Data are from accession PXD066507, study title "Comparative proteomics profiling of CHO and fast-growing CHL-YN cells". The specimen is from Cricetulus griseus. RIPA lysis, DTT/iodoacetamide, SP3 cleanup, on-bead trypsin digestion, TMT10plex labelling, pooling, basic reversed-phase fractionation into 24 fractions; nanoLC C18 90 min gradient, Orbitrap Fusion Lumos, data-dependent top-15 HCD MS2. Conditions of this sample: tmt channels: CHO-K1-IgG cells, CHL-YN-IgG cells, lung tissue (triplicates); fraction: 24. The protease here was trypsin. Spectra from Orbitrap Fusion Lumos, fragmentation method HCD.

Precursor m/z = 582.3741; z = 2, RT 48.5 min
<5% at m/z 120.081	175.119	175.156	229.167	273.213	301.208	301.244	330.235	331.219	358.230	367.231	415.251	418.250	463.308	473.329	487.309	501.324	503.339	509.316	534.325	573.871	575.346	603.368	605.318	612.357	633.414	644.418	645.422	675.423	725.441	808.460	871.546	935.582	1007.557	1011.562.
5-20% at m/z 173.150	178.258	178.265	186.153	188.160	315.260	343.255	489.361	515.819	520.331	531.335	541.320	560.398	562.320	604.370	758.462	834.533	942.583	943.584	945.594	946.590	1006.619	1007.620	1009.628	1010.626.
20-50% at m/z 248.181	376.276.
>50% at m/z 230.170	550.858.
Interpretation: [TMT6plex]-TSLLGSK[TMT6plex]
Certainty: good
Modified residues: a TMT 6/10/11-plex tag on the N-terminus and a TMT 6/10/11-plex tag on K7 | Chemical formula: C46[13C]8H96N10[15N]2O15 | Calculated mass: 1162.7327 Da | Backbone bonds with an ion: 6 of 6 | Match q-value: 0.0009
Annotation: y1 at 376.28; y2 at 463.31; y3 at 520.33; y4 at 633.41; b1 at 331.22; b2 at 418.25; b3 at 531.34; b4 at 644.42; a3 at 503.34; cleaved tag at 230.17